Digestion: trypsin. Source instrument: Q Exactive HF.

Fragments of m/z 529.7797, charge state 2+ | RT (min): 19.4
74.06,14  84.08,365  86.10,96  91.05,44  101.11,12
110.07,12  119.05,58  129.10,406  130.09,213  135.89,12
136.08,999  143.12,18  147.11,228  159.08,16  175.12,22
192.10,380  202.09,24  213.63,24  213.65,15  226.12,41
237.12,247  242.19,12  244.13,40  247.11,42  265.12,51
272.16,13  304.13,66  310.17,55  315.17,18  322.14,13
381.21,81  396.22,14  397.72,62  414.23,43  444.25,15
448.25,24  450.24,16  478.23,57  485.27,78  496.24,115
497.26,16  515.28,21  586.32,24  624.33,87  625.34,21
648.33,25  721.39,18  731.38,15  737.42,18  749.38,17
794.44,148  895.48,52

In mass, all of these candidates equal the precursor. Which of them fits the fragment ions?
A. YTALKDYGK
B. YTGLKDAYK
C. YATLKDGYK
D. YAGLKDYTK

Candidate B.

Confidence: 99%
Fragment assignments:
147.11 y1
310.17 y2
381.21 y3
496.24 y4
624.33 y5
737.42 y6
794.44 y7
397.72 y7 2+
895.48 y8
448.25 y8 2+
265.12 b2
322.14 b3
749.38 b7
129.10 y1-H2O
130.09 y1-NH3
478.23 y4-H2O
247.11 b2-H2O
304.13 b3-H2O
731.38 b7-H2O
237.12 a2
721.39 a7
159.08 internal TG
242.19 internal LK
244.13 internal KD
315.17 internal KDA
414.23 internal GLKD
74.06 imm(T)
84.08 imm(K-NH3)
86.10 imm(L/I)
101.11 imm(K)
136.08 imm(Y)